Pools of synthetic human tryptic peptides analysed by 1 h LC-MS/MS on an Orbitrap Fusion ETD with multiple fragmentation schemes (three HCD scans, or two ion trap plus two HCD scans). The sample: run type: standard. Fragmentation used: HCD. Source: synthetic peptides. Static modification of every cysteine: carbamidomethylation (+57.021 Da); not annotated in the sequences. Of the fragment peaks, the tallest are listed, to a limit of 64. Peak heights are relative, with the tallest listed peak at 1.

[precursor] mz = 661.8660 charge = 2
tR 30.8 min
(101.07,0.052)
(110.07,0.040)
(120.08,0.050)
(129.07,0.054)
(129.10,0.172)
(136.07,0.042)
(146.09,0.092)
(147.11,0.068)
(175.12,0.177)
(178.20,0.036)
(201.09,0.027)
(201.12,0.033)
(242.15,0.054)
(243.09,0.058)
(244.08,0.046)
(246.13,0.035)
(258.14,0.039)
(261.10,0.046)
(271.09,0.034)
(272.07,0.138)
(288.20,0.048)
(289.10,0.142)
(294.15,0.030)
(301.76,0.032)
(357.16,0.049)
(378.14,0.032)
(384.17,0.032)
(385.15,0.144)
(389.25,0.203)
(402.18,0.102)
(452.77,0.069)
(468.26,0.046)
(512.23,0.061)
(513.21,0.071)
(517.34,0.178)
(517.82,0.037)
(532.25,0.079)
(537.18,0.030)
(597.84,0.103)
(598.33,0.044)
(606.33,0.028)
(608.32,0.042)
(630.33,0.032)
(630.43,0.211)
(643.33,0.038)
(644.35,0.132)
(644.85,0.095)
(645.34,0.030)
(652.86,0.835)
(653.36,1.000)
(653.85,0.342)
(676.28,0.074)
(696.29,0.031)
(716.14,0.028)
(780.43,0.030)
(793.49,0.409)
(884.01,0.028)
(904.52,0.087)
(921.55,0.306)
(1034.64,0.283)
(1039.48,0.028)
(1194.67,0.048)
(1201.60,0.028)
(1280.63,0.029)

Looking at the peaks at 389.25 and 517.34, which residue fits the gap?
gap=128.09; residue=lysine (K); residue mass=128.09

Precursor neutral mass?
That works out to 1321.717 Da: (m/z − 1.00728) × 2.

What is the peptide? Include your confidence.
QCLQYLKTLR (confident, 99%)

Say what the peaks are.
y1	175.12
y2	288.20
y3	389.25
y4	517.34
y5	630.43
y6	793.49
y7	921.55
y8	1034.64
y8²⁺	517.82
y9	1194.67
y9²⁺	597.84
b2	289.10
b3	402.18
y7-NH3	904.52
y7-NH3²⁺	452.77
b2-H2O	271.09
b2-NH3	272.07
b3-H2O	384.17
b3-NH3	385.15
b4-H2O	512.23
b4-NH3	513.21
b5-NH3	676.28
a1	101.07
a2	261.10
parent-H2O²⁺	652.86
parent-NH3²⁺	653.36
internal-LQ	242.15
Y immonium	136.07

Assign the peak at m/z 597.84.
Identity of m/z 597.84: y9²⁺ - the last 9 residues (CLQYLKTLR), charge 2+.